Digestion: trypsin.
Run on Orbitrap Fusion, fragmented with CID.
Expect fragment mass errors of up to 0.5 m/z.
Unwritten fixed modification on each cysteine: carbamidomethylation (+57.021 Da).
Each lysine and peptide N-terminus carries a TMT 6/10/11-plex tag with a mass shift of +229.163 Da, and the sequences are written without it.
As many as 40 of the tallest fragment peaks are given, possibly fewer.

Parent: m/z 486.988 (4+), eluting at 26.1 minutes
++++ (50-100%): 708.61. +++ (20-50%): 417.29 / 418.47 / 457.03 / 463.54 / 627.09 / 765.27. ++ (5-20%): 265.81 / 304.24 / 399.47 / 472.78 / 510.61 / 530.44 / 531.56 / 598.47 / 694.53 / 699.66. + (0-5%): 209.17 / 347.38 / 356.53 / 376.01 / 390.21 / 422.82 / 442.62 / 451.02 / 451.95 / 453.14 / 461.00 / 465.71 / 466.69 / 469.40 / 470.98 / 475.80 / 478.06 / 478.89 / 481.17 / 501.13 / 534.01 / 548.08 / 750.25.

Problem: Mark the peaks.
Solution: y2 at 304.24; y3 at 417.29; y4 at 530.44; y6^2+ at 376.01; b6^2+ at 534.01; b7^2+ at 598.47; b8^2+ at 627.09; b9^2+ at 708.61; b9^3+ at 472.78; b10^2+ at 765.27; b7^3+ or y3-H2O at 399.47; y4 M+1 at 531.56

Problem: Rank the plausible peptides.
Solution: HLCHCEEGYILER [99%]

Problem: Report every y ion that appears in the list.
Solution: y2, y3, y4 and y6.